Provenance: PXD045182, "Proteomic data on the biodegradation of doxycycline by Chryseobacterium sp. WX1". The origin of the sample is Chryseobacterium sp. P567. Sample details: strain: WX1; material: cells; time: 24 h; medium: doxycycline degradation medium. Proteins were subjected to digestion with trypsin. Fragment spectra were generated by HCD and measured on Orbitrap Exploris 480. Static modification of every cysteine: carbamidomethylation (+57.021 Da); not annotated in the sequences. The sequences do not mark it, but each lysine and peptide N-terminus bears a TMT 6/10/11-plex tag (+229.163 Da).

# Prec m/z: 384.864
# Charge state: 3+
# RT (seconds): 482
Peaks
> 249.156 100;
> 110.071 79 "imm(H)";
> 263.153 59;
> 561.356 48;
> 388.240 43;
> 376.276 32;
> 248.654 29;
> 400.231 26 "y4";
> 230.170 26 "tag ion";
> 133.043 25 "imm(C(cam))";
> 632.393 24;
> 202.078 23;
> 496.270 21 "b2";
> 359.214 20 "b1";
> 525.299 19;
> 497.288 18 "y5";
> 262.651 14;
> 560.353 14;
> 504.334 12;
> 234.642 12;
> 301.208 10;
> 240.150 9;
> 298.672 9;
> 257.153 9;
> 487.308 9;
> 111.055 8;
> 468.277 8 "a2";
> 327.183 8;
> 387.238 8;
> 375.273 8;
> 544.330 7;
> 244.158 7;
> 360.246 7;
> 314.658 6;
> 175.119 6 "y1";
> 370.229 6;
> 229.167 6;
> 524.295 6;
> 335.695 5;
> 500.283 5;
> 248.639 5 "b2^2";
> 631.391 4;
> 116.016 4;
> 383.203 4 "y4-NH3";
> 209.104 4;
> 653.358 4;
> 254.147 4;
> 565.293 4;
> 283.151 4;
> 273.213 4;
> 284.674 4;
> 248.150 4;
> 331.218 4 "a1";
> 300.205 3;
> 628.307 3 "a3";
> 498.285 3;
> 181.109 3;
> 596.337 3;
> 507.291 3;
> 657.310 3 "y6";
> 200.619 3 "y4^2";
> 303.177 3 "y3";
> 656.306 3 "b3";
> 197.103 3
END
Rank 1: EHCPPGAR (95%)
Matched intensity: 29%
Backbone bonds with an ion: 6 of 7
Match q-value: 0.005